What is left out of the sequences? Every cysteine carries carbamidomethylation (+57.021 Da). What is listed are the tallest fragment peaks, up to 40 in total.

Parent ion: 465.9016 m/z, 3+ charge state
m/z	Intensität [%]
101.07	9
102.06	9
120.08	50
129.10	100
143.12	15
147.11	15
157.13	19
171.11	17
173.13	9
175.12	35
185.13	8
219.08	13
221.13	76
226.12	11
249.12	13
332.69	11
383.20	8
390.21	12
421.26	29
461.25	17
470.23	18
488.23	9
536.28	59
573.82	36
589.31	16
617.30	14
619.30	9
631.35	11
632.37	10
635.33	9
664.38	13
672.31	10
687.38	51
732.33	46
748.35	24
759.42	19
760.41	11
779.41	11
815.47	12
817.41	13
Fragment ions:
y1 +R 175.12
y3 +FV 421.26
y4 +D 536.28
y5 +K 664.38
y5^2+ 332.69
y6 +D 779.41
y6^2+ 390.21
b3 +RPE 383.20
b4 +S 470.23
b5 +F 617.30
b6 +D 732.33
b8^2+ +KD 488.23
a5 589.31
imm. E 102.06
imm. F 120.08
Peptide call: RPESFDKDFVR
Confidence: good
PTMs: none | Chemical formula: C62H94N18O19 | Mass error: -8.1 ppm | Matched intensity: 39% | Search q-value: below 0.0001 | Measured neutral mass: 1394.683 Da | Residues whose order the peaks leave open: R1-E3, F9-V10

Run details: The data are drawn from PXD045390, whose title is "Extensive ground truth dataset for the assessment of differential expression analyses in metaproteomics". The protease used was trypsin. MS/MS on Orbitrap Exploris 480, fragmentation by HCD.